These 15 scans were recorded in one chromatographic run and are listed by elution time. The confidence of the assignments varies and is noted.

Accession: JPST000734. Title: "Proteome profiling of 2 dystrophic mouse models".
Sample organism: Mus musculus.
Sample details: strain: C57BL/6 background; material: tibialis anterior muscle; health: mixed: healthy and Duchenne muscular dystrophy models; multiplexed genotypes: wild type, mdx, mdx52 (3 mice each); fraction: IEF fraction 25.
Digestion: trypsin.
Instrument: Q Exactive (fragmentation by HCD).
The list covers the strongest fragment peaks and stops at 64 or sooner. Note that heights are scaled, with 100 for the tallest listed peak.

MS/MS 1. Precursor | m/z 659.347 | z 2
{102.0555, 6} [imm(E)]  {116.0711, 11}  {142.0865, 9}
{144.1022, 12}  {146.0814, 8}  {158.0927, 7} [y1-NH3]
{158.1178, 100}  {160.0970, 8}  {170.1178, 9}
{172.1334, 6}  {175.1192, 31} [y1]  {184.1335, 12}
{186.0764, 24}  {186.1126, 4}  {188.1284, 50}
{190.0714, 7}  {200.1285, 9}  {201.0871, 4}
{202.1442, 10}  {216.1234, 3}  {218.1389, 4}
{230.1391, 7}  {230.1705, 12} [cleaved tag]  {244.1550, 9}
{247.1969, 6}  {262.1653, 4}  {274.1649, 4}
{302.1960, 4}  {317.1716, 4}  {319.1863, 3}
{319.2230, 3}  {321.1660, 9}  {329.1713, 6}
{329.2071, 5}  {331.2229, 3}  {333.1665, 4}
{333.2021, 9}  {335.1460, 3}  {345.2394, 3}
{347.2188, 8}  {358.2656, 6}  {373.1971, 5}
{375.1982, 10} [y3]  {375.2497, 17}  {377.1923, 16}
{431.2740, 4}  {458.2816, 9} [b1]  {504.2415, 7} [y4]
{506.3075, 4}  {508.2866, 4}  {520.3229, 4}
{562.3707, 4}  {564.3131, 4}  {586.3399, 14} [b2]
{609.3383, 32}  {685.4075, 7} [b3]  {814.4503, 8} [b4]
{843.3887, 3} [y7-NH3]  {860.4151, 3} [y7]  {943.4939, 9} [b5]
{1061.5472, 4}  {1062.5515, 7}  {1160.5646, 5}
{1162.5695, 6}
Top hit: [TMT6plex]-K[Succinyl]QVEEAER
Confidence: probable

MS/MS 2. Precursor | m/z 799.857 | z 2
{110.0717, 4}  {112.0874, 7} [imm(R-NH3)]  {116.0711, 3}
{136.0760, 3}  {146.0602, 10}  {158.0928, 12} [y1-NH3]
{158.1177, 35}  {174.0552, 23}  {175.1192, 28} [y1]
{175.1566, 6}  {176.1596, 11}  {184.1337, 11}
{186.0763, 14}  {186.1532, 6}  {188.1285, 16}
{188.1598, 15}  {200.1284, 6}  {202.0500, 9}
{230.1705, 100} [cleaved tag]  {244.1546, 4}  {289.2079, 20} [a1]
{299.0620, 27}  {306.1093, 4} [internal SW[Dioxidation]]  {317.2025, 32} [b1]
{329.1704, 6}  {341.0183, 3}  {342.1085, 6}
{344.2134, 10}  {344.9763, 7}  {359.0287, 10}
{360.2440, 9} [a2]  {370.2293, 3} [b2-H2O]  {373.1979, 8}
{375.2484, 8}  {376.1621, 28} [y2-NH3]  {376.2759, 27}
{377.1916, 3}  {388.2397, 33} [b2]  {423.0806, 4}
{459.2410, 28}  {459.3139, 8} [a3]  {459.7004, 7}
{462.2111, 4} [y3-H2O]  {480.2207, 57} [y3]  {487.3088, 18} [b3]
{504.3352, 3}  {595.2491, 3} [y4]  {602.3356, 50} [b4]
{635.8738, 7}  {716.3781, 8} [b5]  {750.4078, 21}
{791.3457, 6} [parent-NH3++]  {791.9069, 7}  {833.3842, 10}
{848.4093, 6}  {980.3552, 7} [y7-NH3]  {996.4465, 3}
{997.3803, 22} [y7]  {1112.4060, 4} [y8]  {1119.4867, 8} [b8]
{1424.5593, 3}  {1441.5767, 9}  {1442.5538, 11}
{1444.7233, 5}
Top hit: [TMT6plex]-SAVDNC[Carbamidomethyl]QDSW[Dioxidation]R
Confidence: probable

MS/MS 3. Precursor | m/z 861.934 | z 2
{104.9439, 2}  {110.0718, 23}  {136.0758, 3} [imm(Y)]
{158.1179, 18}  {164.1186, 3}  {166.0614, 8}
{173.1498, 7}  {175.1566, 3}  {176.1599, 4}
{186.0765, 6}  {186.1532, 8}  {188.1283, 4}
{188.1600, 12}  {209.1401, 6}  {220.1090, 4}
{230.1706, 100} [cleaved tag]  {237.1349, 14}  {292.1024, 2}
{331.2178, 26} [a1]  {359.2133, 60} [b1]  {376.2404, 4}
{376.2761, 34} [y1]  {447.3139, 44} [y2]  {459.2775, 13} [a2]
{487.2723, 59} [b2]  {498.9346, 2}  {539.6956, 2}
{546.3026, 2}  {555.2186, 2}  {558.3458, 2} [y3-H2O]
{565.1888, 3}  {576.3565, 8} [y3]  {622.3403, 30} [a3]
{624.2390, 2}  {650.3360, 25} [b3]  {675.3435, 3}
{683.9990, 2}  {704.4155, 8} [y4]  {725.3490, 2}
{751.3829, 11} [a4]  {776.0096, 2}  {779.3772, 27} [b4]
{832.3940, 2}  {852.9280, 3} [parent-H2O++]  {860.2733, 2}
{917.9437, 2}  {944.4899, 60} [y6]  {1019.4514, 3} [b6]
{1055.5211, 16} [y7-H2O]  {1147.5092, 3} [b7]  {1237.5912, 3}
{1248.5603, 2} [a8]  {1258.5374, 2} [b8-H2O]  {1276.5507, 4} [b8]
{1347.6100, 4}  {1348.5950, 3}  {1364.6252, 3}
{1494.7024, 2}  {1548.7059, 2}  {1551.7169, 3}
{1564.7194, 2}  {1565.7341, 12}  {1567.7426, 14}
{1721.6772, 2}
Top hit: [TMT6plex]-EQYEEE[Dehydrated]QEAK[TMT6plex]
Confidence: uncertain
Also possible: [TMT6plex]-EQYEE[Dehydrated]EQEAK[TMT6plex] [uncertain]
The site of the modification is ambiguous.

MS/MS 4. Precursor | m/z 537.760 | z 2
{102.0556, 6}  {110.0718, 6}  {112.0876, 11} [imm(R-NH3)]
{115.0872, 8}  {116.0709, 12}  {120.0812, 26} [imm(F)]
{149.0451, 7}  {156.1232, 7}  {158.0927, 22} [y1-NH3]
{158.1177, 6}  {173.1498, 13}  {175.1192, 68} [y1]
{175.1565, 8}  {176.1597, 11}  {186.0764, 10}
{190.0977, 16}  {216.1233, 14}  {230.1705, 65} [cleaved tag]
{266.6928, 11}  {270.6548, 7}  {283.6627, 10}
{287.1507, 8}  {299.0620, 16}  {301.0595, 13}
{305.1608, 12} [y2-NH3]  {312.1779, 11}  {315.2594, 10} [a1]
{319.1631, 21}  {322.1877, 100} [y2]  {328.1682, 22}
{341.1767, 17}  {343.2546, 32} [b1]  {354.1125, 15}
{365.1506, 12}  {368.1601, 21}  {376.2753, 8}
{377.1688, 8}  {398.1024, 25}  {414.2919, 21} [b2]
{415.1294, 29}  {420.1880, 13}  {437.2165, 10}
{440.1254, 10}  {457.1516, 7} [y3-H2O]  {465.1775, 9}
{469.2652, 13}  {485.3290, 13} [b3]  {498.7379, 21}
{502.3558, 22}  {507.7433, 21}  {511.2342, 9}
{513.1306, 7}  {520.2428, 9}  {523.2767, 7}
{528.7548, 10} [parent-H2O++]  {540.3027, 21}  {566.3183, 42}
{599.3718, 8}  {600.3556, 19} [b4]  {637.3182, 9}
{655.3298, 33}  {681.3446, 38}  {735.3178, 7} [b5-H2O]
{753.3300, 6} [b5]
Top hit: [TMT6plex]-LAADDFR + a calcium ion in place of two protons (+37.947 Da) (site open)
Confidence: probable

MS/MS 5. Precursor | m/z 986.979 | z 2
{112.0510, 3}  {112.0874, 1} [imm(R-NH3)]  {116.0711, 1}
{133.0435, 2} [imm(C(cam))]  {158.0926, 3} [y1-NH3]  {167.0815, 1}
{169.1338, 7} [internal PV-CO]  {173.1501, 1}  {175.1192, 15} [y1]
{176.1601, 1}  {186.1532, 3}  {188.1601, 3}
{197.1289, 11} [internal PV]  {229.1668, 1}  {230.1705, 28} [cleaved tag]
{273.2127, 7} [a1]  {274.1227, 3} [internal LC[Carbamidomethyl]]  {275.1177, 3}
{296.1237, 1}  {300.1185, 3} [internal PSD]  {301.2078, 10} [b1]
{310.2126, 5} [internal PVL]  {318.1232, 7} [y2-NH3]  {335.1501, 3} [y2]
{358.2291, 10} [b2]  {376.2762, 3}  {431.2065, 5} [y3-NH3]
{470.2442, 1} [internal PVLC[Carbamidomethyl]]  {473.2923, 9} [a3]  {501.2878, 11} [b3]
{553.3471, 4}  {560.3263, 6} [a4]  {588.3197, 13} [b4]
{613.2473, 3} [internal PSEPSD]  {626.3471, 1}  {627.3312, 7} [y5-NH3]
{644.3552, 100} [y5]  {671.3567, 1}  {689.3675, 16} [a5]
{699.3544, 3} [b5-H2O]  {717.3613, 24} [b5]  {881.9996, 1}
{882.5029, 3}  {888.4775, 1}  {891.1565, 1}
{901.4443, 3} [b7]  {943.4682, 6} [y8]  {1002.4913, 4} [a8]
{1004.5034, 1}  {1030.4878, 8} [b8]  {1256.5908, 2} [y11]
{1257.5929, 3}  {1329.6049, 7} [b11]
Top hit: [TMT6plex]-AGE[Methyl]SEPSEPSDPVLC[Carbamidomethyl]R
Confidence: probable

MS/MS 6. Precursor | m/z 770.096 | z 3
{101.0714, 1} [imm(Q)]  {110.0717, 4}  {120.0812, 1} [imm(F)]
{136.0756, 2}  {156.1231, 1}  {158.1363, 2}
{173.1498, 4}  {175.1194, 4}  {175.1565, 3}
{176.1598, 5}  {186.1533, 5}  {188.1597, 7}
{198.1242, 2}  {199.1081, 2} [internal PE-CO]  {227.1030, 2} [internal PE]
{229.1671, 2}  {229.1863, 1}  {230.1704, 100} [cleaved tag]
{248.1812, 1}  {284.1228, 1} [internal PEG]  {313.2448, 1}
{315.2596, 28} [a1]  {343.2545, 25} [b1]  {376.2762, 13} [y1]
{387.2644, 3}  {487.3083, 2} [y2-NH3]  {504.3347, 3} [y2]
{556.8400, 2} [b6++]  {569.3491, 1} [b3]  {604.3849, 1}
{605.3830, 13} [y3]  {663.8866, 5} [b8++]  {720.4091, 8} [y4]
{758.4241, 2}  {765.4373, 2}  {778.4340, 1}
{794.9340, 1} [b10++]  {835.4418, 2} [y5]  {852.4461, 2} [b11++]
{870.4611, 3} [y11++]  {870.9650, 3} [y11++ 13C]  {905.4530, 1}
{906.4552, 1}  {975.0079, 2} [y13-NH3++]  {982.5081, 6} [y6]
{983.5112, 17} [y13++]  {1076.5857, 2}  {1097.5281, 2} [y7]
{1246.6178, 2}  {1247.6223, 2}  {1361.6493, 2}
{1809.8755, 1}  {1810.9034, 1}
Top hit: [TMT6plex]-IPEGEK[TMT6plex]VDFDDTQK[TMT6plex]
Confidence: favoured

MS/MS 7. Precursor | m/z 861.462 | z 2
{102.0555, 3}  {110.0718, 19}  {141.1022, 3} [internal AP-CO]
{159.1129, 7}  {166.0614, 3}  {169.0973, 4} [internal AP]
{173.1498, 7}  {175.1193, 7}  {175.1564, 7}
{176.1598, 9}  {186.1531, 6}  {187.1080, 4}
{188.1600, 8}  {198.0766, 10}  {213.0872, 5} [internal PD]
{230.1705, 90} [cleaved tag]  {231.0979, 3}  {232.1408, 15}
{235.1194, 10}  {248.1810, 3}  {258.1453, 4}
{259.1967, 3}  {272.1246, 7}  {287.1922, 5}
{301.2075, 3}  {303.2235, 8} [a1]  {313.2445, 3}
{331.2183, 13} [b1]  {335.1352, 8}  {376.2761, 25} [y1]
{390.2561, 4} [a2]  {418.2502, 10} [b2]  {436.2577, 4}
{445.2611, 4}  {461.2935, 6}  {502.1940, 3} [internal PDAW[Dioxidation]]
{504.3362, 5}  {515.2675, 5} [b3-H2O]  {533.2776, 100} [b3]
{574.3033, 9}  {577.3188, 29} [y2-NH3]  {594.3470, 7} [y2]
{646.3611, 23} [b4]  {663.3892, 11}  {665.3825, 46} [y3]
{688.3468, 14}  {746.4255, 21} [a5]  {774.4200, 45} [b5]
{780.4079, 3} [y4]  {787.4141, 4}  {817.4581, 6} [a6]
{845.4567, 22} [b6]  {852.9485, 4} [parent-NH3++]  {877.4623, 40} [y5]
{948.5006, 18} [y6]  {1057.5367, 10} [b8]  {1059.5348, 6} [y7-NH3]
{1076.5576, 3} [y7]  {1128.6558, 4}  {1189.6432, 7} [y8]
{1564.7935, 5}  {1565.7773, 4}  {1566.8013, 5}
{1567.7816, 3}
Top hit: [TMT6plex]-TSDLQAPDAW[Dioxidation]K[TMT6plex]
Confidence: probable

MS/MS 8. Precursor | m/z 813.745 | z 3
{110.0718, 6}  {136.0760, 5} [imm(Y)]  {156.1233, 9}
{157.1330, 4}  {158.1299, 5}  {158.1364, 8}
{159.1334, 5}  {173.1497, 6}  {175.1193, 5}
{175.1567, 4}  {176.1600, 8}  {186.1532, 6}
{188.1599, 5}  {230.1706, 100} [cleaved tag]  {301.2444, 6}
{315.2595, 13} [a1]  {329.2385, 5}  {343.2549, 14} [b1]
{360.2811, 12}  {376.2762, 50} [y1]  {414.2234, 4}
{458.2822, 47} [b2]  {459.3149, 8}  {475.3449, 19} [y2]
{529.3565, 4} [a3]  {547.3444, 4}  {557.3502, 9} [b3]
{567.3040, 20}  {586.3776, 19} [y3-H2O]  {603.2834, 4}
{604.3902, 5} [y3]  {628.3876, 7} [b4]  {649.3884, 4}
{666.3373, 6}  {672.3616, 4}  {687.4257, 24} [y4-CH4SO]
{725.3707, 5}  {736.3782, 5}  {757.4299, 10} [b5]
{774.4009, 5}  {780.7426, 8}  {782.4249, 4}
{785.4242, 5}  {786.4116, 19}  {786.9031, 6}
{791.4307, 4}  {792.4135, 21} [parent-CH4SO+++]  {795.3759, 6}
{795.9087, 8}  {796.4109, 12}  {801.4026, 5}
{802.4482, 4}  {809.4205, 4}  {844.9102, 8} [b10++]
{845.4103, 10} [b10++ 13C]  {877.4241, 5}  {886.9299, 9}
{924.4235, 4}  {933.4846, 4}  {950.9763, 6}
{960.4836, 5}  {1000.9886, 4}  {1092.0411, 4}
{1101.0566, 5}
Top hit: [TMT6plex]-IDVAEEEK[TMT6plex]YDM[Oxidation]EVK[TMT6plex], carrying a calcium ion in place of two protons (+37.947 Da) at an undetermined site
Confidence: probable

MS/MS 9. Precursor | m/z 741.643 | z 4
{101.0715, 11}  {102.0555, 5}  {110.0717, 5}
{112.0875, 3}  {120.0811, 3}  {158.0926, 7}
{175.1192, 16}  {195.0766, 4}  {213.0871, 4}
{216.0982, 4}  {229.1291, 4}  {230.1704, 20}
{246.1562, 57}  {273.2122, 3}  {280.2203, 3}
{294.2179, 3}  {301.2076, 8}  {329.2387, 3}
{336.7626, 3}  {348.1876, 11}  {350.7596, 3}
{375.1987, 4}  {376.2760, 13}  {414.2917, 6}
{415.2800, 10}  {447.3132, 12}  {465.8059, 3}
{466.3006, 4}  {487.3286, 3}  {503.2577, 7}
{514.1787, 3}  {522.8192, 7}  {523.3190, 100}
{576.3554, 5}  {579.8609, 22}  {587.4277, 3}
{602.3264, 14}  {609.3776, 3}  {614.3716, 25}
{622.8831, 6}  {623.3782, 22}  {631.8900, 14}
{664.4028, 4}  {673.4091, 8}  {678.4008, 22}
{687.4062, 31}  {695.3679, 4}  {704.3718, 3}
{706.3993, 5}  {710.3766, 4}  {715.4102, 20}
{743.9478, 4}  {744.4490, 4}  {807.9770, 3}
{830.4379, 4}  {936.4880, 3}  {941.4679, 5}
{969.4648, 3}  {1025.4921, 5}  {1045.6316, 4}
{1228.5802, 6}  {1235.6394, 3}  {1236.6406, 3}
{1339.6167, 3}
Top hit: not identified

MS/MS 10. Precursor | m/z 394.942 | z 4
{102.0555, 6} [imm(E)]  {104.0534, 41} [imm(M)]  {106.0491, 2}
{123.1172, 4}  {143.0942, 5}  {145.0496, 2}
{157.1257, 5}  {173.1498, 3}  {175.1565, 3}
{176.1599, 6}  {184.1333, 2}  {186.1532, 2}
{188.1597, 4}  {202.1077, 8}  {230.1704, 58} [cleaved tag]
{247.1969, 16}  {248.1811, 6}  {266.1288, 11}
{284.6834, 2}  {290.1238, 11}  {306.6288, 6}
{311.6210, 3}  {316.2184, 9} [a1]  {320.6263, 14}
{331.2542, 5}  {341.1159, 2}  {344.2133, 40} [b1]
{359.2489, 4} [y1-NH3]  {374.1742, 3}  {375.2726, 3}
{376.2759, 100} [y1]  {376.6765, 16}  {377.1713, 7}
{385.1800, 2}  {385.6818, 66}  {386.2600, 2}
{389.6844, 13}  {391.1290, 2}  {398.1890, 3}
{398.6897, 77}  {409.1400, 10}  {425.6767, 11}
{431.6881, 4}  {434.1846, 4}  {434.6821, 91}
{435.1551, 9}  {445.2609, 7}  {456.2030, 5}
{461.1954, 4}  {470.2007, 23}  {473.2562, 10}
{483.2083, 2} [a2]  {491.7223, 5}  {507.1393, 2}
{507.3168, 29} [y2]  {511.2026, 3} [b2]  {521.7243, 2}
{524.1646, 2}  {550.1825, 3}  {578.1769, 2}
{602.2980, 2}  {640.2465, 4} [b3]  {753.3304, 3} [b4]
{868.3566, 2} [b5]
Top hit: [TMT6plex]-NEELDAMMK[TMT6plex] with a calcium ion in place of two protons (+37.947 Da) (unlocalised)
Confidence: probable

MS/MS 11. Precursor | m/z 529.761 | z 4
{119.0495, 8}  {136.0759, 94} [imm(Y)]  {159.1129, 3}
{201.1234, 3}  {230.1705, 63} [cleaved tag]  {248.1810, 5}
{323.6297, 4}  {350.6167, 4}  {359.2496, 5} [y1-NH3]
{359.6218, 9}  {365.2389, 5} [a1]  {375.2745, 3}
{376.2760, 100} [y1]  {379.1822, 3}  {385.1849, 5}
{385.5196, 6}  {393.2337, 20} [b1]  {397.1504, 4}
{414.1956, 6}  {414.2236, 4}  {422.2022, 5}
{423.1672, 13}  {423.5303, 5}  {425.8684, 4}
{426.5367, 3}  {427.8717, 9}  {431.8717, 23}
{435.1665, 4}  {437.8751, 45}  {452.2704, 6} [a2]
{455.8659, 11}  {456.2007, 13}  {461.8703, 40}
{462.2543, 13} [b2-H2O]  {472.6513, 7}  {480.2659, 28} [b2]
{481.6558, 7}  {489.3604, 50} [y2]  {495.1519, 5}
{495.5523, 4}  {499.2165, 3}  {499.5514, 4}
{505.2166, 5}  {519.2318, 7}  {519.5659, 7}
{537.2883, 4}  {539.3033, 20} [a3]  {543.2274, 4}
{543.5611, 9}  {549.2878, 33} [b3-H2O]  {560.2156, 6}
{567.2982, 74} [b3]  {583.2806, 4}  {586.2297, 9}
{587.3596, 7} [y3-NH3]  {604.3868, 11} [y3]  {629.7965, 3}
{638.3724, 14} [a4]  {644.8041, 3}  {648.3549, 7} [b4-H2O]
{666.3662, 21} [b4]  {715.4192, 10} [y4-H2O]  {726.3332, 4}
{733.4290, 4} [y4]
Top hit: [TMT6plex]-YSSVYGASVSDEDLK[TMT6plex] with a calcium ion in place of two protons (+37.947 Da) (unlocalised)
Confidence: probable

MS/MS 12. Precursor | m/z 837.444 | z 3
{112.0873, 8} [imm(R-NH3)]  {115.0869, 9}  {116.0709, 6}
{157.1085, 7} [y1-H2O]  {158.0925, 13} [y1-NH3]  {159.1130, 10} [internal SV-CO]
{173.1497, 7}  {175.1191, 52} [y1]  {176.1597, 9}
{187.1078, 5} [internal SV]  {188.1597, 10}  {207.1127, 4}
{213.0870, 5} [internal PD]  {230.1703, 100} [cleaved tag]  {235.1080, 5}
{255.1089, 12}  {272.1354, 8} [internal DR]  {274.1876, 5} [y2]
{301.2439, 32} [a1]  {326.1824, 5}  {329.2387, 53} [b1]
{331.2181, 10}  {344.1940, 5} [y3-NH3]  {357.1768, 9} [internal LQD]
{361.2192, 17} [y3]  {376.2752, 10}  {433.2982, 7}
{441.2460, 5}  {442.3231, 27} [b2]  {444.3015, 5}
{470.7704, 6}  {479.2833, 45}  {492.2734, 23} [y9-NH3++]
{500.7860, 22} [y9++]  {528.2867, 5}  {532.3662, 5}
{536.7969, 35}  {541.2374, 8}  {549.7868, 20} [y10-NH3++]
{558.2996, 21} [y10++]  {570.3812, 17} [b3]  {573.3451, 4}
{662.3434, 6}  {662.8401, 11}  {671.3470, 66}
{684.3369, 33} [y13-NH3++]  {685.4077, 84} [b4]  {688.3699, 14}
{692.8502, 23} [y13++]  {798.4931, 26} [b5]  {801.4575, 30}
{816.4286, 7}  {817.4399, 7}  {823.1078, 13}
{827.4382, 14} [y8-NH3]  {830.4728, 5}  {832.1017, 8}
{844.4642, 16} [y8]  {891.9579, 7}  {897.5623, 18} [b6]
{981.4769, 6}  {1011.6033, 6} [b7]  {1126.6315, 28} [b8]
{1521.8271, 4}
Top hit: [TMT6plex]-VLQDLVNDGPDDRPAGTR[Deamidated]SVR
Confidence: favoured

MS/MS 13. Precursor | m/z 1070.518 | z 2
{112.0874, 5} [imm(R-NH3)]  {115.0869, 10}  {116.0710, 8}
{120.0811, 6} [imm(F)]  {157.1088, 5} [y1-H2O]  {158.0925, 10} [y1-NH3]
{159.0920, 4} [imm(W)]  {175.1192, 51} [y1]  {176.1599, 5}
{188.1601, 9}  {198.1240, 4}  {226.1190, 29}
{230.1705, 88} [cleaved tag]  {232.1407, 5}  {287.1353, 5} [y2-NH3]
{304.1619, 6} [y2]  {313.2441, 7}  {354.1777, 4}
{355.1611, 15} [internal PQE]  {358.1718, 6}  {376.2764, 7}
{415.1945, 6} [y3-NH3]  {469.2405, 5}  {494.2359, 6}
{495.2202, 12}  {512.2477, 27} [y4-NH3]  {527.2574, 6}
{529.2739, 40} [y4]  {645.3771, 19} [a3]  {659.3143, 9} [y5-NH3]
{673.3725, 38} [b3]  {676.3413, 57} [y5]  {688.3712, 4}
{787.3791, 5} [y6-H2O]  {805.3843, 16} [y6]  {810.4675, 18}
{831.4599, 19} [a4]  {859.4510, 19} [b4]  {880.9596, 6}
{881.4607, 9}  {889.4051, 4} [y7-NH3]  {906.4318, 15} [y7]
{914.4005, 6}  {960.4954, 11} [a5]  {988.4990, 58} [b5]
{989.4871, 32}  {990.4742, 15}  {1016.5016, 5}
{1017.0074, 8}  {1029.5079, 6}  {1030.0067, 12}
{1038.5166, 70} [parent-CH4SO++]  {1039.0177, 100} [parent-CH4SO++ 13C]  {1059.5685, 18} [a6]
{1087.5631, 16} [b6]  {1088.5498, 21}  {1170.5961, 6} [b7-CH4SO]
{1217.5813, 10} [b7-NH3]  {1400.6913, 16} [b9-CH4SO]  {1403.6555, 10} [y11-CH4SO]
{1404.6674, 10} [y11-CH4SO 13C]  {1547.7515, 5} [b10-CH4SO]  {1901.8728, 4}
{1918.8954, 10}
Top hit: [TMT6plex]-TNK[Succinyl]WEVM[Oxidation]TEFPQER
Confidence: probable

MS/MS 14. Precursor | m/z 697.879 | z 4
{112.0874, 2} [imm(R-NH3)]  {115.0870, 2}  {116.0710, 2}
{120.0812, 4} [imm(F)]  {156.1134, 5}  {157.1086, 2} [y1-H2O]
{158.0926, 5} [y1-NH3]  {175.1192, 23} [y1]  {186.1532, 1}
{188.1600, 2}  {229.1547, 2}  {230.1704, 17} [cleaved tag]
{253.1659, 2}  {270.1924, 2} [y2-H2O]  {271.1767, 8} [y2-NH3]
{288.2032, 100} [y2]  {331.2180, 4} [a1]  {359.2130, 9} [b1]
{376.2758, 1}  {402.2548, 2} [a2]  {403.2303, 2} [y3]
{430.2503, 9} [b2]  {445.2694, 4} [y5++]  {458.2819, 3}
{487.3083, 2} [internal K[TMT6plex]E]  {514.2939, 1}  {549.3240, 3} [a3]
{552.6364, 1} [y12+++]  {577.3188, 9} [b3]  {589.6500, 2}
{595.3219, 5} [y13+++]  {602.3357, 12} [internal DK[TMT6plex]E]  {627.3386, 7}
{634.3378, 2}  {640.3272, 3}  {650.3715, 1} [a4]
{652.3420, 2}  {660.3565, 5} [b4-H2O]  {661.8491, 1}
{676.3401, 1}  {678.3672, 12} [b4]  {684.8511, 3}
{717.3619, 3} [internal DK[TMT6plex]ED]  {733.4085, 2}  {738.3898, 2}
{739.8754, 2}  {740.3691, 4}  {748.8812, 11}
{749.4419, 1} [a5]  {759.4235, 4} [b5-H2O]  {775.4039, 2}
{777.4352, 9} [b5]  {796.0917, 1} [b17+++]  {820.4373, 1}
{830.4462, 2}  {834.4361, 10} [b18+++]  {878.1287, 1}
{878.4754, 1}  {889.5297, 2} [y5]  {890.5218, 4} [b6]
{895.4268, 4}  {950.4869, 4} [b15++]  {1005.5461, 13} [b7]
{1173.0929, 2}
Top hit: [TMT6plex]-EAFTVIDQN[Ammonia-loss]RDGIIDK[TMT6plex]EDLR
Confidence: uncertain
Also possible: [TMT6plex]-EAFTVIDQ[Ammonia-loss]NRDGIIDK[TMT6plex]EDLR [outside chance]
The site of the modification is ambiguous.

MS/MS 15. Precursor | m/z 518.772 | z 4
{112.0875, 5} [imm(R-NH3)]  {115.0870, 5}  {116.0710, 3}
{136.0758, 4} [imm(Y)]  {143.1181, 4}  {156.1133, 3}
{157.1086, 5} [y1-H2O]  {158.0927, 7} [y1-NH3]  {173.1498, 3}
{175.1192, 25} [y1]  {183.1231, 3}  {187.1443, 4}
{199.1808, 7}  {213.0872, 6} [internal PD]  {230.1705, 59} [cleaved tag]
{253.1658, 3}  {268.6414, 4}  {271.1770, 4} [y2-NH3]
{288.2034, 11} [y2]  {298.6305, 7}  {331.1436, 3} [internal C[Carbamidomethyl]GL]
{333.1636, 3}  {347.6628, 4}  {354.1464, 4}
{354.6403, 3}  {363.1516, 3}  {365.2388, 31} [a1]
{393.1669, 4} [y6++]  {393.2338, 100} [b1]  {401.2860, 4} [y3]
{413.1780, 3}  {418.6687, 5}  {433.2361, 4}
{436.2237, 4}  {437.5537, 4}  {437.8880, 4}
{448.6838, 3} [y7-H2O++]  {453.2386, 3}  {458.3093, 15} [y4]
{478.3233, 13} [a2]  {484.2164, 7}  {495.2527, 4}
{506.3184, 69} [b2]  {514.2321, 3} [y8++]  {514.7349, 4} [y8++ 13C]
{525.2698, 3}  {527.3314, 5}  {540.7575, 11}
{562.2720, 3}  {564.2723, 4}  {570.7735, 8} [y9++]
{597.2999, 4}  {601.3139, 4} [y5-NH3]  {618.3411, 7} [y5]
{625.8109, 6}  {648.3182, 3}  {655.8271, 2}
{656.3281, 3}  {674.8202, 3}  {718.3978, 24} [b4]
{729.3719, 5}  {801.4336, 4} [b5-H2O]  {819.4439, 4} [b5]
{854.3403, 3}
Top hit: [TMT6plex]-YLPDTLLLEEC[Carbamidomethyl]GLLR, carrying a calcium ion in place of two protons (+37.947 Da) at an undetermined site
Confidence: probable